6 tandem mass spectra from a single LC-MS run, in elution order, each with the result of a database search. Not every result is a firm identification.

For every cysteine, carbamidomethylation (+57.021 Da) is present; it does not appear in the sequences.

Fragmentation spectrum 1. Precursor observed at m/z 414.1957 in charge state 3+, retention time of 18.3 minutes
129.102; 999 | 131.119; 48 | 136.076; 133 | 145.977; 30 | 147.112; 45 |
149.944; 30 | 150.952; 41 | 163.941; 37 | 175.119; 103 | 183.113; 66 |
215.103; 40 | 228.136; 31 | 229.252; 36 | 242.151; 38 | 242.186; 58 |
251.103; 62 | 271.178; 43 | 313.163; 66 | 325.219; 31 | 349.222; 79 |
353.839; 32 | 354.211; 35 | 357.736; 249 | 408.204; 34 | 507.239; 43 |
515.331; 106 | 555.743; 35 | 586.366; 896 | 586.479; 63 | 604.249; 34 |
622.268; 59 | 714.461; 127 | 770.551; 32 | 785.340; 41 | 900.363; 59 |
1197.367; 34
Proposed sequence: no confident match

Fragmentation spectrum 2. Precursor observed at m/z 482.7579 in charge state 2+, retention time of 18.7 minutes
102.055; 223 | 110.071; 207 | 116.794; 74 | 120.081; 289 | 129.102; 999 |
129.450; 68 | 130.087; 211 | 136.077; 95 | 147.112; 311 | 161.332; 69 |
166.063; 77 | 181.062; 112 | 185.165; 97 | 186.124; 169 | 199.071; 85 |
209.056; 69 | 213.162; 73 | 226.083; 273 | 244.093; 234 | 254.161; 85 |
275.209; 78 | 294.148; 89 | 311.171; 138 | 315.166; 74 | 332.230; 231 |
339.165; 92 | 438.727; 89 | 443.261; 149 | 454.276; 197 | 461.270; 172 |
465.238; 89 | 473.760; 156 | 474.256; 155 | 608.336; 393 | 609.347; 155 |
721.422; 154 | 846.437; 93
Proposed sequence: ENIFEGKK
Chance of being right: 98%
Other candidates: nothing close
PTMs: none | Bond coverage: 6 of 7 | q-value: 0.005
Ion assignments:
mz,ion
147.112,y(1)
275.209,y(2)
332.230,y(3)
461.270,y(4)
608.336,y(5)
721.422,y(6)
244.093,b(2)
129.102,y(1)-H2O
130.087,y(1)-NH3
443.261,y(4)-H2O
226.083,b(2)-H2O
339.165,b(3)-H2O
102.055,a(1)
186.124,int. GK
315.166,int. EGK
120.081,imm(F)

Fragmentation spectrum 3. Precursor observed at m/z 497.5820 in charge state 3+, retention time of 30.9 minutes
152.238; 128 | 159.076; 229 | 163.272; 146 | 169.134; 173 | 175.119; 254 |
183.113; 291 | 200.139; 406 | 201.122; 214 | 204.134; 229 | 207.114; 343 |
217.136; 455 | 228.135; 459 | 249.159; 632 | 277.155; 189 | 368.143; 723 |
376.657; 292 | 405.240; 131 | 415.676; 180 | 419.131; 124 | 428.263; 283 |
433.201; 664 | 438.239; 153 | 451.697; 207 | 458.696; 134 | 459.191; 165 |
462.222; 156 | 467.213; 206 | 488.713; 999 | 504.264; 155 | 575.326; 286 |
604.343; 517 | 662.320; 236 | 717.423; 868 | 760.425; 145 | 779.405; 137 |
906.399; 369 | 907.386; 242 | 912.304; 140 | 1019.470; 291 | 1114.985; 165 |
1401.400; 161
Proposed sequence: INIMIDESHFSGK
Chance of being right: 90%
Other candidates: nothing close
PTMs: none | Bond coverage: 6 of 12 | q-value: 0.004
Ion assignments:
mz,ion
204.134,y(2)
438.239,y(4)
662.320,y(6)
906.399,y(8)
1019.470,y(9)
228.135,b(2)
200.139,a(2)

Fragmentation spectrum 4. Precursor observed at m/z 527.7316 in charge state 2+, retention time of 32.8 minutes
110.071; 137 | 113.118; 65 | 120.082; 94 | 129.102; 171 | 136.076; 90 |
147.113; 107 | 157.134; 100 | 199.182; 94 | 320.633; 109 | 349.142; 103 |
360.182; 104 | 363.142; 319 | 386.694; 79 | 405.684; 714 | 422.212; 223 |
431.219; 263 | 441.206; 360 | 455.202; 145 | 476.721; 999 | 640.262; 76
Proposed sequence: no reliable match

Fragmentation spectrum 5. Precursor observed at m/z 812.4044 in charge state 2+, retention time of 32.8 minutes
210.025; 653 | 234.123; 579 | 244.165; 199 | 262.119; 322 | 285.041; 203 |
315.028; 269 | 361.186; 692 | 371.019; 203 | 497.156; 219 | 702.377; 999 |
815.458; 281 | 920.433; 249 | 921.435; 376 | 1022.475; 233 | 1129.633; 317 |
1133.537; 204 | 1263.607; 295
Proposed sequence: NFVIQADSYDINPK
Chance of being right: 90%
Other candidates: nothing close
PTMs: none | Bond coverage: 4 of 13 | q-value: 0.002
Ion assignments:
mz,ion
244.165,y(2)
1022.475,y(9)
1263.607,y(11)
262.119,b(2)
361.186,b(3)
234.123,a(2)

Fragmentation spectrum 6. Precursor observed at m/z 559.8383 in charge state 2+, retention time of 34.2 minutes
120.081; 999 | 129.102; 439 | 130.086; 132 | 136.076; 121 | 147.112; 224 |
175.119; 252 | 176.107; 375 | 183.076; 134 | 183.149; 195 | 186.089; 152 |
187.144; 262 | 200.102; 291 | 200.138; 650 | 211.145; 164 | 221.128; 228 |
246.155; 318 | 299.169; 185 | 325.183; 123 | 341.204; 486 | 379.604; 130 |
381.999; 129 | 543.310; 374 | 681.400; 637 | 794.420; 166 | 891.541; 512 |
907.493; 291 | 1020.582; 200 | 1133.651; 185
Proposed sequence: unidentified

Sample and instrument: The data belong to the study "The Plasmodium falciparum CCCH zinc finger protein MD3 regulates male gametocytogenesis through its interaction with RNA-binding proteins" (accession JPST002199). Experimental condition: organism: Plasmodium falciparum. Proteins were subjected to digestion with trypsin. Fragmentation = HCD.